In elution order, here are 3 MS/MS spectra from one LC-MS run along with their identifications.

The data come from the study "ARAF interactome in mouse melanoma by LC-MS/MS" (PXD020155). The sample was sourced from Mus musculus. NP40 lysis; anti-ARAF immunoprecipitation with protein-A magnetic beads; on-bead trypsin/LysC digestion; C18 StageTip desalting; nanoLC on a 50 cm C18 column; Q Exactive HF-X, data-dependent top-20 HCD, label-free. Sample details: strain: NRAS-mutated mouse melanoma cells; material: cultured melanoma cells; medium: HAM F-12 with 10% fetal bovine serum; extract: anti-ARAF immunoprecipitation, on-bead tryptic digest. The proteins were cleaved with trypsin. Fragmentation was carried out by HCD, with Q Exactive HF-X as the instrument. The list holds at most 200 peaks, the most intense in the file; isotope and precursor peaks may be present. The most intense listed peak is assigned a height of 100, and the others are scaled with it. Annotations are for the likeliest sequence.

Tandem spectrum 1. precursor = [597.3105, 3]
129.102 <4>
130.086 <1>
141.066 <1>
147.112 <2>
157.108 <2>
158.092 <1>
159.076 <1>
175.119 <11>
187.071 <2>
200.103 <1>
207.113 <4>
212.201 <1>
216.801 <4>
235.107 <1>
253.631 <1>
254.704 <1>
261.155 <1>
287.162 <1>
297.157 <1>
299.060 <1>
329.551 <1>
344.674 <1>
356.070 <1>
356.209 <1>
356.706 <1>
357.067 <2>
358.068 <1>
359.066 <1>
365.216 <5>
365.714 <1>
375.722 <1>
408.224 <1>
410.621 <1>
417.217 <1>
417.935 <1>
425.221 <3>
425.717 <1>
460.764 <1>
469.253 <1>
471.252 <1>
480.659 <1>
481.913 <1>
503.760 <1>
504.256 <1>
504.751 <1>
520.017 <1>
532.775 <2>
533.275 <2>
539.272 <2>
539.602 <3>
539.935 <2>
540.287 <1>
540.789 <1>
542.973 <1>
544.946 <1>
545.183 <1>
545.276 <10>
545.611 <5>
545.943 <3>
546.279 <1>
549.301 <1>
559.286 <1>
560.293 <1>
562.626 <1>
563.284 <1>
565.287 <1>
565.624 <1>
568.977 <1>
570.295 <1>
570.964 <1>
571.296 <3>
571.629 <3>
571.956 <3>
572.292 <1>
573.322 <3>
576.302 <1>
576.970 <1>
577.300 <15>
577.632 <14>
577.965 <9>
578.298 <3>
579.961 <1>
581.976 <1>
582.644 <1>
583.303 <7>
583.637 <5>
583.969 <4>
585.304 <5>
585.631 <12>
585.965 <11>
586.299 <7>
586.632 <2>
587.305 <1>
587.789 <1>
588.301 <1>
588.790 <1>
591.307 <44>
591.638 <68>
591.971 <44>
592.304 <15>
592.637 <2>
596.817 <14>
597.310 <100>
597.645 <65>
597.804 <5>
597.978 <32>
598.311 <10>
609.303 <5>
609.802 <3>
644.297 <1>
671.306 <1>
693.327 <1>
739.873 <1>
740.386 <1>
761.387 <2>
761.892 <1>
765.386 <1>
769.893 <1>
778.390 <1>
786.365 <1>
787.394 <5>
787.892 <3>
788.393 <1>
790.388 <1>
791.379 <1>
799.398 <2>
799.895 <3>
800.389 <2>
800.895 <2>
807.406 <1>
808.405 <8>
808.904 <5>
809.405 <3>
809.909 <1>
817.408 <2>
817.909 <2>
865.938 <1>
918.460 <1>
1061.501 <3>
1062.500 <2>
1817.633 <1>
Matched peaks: 157.108 -> y1-H2O, 158.092 -> y1-NH3, 175.119 -> y1, 207.113 -> internal-SF-CO, 235.107 -> internal-SF, 287.162 -> y4(2+), 344.674 -> y5(2+), 417.217 -> y3, 425.221 -> b7(2+), 469.253 -> internal-SQRP, 471.252 -> y8(2+), 540.287 -> y9-H2O(2+), 540.789 -> y9-H2O(2+) M+1, 545.276 -> y14(3+), 545.611 -> y14(3+) M+1, 545.943 -> y14(3+) M+2, 546.279 -> y14(3+) M+3, 549.301 -> y9(2+), 573.322 -> y4, 591.307 -> precursor-H2O(3+), 591.638 -> precursor-NH3(3+), 591.971 -> precursor-NH3(3+) M+1, 592.304 -> precursor-NH3(3+) M+2, 592.637 -> precursor-NH3(3+) M+3, 597.310 -> precursor(3+), 597.645 -> precursor(3+) M+1, 597.978 -> precursor(3+) M+2, 598.311 -> precursor(3+) M+3, 609.303 -> b11(2+), 609.802 -> b11(2+) M+1, 693.327 -> b6, 765.386 -> y13-NH3(2+), 799.398 -> b14-H2O(2+), 799.895 -> b14-NH3(2+), 808.405 -> b14(2+), 808.904 -> b14(2+) M+1, 809.405 -> b14(2+) M+2, 809.909 -> b14(2+) M+3, 817.408 -> y14(2+), 817.909 -> y14(2+) M+1
Matches:
* RSFSSQRPGVDRQNR (85%)
Mods: none | Precursor neutral mass: 1788.910 Da

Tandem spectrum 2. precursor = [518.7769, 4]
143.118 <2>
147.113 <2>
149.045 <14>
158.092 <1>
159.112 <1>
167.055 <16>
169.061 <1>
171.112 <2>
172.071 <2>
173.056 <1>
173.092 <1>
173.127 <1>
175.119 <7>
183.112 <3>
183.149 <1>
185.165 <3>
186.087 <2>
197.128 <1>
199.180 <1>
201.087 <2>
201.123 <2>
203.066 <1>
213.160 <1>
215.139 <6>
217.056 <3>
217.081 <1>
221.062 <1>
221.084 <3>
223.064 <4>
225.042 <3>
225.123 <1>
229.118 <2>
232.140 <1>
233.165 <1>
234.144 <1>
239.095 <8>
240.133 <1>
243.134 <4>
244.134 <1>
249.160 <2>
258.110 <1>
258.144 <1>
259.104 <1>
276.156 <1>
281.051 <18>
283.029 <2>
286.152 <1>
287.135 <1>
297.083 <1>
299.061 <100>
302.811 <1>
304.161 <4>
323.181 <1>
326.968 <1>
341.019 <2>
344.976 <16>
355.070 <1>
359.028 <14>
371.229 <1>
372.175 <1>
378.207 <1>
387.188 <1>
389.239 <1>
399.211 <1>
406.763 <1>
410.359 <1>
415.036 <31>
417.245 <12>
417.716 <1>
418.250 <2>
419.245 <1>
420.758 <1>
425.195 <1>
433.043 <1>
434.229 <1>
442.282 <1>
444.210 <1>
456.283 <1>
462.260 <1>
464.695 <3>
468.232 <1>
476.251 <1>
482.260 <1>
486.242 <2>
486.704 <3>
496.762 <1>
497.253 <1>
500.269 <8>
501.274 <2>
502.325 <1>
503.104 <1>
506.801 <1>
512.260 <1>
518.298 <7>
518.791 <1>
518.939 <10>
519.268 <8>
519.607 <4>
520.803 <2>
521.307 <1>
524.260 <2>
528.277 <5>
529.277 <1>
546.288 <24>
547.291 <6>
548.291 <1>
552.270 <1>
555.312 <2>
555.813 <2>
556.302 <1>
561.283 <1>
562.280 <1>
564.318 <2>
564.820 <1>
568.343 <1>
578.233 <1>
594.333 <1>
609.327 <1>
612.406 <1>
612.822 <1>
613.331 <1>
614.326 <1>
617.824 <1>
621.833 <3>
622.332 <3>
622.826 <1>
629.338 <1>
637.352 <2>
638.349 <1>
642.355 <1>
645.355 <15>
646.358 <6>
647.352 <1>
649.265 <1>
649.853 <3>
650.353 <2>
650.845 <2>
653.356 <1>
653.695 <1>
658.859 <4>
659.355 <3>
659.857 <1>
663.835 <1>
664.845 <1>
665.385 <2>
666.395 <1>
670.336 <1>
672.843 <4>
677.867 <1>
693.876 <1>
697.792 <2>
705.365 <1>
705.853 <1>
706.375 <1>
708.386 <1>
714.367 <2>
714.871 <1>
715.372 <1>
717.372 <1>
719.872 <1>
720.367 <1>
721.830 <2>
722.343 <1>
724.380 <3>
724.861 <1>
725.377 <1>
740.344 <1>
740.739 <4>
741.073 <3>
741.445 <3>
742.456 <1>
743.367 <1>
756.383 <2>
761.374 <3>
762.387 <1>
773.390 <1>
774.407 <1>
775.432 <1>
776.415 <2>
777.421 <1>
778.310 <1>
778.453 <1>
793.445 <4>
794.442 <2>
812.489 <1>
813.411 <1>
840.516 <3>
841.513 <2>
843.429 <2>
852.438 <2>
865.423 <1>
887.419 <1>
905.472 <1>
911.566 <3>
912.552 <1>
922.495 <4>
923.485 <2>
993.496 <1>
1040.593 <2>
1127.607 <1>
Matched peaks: 158.092 -> y1-NH3, 175.119 -> y1, 286.152 -> y2-H2O, 287.135 -> y2-NH3, 304.161 -> y2, 323.181 -> y5(2+), 371.229 -> b6(2+), 372.175 -> internal-ELE, 378.207 -> y6-H2O(2+), 387.188 -> internal-VAES, 417.245 -> y3, 418.250 -> y3 M+1, 420.758 -> b7(2+), 456.283 -> b8(2+), 500.269 -> internal-KELE, 501.274 -> internal-KELE M+1, 520.803 -> b9(2+), 521.307 -> b9(2+) M+1, 528.277 -> y4-H2O, 529.277 -> y4-H2O M+1, 546.288 -> y4, 547.291 -> y4 M+1, 548.291 -> y4 M+2, 555.312 -> b10-H2O(2+), 555.813 -> b10-H2O(2+) M+1, 564.318 -> b10(2+), 564.820 -> b10(2+) M+1, 612.406 -> b5, 612.822 -> b11-H2O(2+), 621.833 -> b11(2+), 622.332 -> b11(2+) M+1, 645.355 -> y5, 646.358 -> y5 M+1, 705.365 -> b13-H2O(2+), 705.853 -> b13-NH3(2+), 714.367 -> b13(2+), 714.871 -> b13(2+) M+1, 715.372 -> b13(2+) M+2, 741.445 -> b6, 756.383 -> y6-NH3, 813.411 -> y7-NH3, 840.516 -> b7, 841.513 -> b7 M+1, 911.566 -> b8, 1040.593 -> b9
Matches:
* KLKELEVAESDGQVELER (99%)
Mods: none | Precursor neutral mass: 2071.078 Da

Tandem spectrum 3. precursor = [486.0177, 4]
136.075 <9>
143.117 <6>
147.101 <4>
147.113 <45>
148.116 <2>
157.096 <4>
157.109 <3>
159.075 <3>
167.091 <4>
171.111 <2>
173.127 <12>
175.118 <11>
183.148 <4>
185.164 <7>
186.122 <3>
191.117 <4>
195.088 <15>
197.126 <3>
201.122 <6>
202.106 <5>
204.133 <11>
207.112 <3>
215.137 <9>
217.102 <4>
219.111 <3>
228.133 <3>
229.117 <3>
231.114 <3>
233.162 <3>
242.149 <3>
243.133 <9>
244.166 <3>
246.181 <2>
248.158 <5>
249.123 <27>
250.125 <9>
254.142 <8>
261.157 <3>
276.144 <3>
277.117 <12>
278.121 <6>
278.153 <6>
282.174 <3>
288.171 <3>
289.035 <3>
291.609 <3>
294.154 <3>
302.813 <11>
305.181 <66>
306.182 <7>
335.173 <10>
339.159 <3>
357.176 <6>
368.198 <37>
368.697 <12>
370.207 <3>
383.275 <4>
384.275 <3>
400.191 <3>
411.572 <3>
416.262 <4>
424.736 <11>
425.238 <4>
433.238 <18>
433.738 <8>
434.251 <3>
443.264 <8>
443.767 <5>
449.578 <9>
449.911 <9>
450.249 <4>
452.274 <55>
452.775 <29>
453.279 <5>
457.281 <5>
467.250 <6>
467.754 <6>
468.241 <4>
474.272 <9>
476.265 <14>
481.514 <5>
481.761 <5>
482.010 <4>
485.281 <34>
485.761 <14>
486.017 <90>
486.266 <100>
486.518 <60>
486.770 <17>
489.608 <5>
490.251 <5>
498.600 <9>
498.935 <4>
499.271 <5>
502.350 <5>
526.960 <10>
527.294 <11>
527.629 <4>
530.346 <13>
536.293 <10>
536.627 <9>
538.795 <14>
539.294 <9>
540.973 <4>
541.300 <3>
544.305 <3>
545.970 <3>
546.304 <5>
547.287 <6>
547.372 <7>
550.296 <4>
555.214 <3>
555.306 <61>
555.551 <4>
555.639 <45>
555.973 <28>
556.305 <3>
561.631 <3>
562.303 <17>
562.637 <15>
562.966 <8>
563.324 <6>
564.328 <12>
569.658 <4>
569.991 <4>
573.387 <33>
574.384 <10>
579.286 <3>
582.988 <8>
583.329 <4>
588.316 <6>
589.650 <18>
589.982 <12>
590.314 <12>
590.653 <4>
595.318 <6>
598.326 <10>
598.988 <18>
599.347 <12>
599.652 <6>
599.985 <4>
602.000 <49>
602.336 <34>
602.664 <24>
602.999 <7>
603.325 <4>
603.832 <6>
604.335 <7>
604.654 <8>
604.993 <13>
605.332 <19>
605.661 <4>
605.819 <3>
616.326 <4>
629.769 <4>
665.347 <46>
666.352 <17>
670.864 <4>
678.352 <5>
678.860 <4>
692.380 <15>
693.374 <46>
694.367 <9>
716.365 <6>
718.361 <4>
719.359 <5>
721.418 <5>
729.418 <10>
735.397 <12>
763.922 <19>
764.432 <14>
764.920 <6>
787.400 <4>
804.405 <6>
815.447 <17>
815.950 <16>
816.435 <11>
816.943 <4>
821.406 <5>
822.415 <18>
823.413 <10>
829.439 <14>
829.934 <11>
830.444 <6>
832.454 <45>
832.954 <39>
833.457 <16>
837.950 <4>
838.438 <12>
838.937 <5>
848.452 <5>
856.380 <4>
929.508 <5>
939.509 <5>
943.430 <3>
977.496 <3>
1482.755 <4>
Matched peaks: 147.113 -> y1, 148.116 -> y1 M+1, 167.091 -> a2, 195.088 -> b2, 254.142 -> b5(2+), 276.144 -> b3-H2O, 278.153 -> y2, 294.154 -> b3, 335.173 -> y3, 368.198 -> b7(2+), 368.697 -> b7(2+) M+1, 400.191 -> internal-ENR, 424.736 -> b8(2+), 425.238 -> b8(2+) M+1, 433.238 -> y7(2+), 433.738 -> y7(2+) M+1, 449.578 -> b12(3+), 449.911 -> b12(3+) M+1, 450.249 -> b12(3+) M+2, 474.272 -> b9(2+), 481.514 -> precursor-H2O(4+), 481.761 -> precursor-NH3(4+), 482.010 -> precursor-NH3(4+) M+1, 486.017 -> precursor(4+), 486.266 -> precursor(4+) M+1, 486.518 -> precursor(4+) M+2, 486.770 -> precursor(4+) M+3, 490.251 -> b5-NH3, 498.600 -> b13(3+), 498.935 -> b13(3+) M+1, 499.271 -> b13(3+) M+2, 536.293 -> b14(3+), 536.627 -> b14(3+) M+1, 538.795 -> b10(2+), 539.294 -> b10(2+) M+1, 547.287 -> y9(2+), 555.306 -> b15(3+), 555.639 -> b15(3+) M+1, 555.973 -> b15(3+) M+2, 556.305 -> b15(3+) M+3, 582.988 -> y15(3+), 595.318 -> y5, 598.988 -> b16(3+), 602.000 -> y16(3+), 602.336 -> y16(3+) M+1, 603.325 -> b6-NH3, 603.832 -> y10(2+), 604.335 -> y10(2+) M+1, 665.347 -> b12-NH3(2+), 718.361 -> b7-NH3, 735.397 -> b7, 815.447 -> y14-H2O(2+), 815.950 -> y14-H2O(2+) M+1, 832.454 -> b15(2+), 832.954 -> b15(2+) M+1, 833.457 -> b15(2+) M+2, 848.452 -> y7-NH3, 977.496 -> y8-NH3
Matches:
* HGVGRIDIVENRFIGMK (99%)
Mods: none | Precursor neutral mass: 1940.042 Da